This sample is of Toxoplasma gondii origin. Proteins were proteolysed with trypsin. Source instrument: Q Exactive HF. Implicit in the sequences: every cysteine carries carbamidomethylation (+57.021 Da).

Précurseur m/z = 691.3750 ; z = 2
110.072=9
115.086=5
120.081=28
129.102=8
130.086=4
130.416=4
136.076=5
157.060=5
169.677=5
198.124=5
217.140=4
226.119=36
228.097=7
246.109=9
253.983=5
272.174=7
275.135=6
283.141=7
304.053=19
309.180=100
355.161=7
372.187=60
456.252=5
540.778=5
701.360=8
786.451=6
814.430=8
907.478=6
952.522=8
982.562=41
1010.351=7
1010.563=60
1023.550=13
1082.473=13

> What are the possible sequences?
SSALADRLPVPQGA (near certain)

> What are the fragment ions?
275.135 y3, 372.187 y4, 952.522 y9, 1023.550 y10, 246.109 b3, 701.360 b7, 456.252 b9++, 1010.563 b10, 355.161 y4-NH3, 157.060 b2-H2O, 228.097 b3-H2O, 982.562 a10, 283.141 int(PQG)

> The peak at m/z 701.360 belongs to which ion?
That's b7 at m/z 701.360, in other words the first 7 residues (SSALADR), charge 1+.

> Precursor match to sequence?
The m/z should be 691.3753 in theory, so the error is -0.5 ppm.

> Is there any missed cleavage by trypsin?
1 skipped, after R7.

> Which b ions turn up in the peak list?
b3, b7, b9 and b10.